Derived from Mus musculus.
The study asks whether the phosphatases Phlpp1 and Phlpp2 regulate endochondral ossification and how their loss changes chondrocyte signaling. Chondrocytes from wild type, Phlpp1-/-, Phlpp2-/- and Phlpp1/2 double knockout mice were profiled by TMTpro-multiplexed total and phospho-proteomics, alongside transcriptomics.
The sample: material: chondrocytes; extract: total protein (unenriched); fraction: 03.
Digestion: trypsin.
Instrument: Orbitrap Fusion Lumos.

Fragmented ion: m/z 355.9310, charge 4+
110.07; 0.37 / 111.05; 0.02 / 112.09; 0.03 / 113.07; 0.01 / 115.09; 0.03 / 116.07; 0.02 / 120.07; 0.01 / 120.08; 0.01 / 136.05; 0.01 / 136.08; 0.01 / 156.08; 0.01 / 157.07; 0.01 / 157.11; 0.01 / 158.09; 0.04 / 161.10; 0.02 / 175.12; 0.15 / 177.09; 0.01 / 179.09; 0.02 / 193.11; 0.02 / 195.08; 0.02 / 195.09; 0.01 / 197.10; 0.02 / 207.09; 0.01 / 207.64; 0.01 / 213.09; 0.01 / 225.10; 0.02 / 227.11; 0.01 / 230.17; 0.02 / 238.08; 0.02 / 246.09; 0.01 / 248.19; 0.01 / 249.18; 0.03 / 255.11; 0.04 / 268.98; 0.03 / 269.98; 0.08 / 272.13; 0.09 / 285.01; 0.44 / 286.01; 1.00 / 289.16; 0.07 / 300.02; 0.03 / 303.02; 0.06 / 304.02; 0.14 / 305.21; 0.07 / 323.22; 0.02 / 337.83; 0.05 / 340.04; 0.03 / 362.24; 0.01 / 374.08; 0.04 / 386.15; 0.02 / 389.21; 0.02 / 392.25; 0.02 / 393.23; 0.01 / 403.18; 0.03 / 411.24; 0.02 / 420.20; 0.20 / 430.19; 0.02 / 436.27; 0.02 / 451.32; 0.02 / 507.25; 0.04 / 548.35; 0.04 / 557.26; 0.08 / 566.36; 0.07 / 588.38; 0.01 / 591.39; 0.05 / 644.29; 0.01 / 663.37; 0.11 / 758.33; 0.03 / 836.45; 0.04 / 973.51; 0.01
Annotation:
  175.12 y1+ +R
  289.16 y2+ +N
  420.20 y3+ +M
  557.26 y4+ +H
  644.29 y5+ +S
  758.33 y6+ +N
  392.25 b1+ +[+304.2071]-S
  548.35 b2+ +R
  663.37 b3+ +N[+0.9840]
  389.21 b4++ +N
  157.11 y1-H2O+
  158.09 y1-NH3+
  272.13 y2-NH3+
  403.18 y3-NH3+
  110.07 immonium H
  112.09 immonium R-NH3
  305.21 cleaved tag
Assignment: [+304.2071]-SRN[+0.9840]NSHMNR [98%]
Calculated monoisotopic mass: 1419.6962 Da
Error: -0.9 ppm
Matched intensity: 33%
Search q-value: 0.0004
Protein match: THUMP domain-containing protein 1 (Thumpd1, Q99J36)
Position in protein: 202-210
Species: Mus musculus
Measured neutral mass: 1419.695 Da
Order not shown by the fragments: none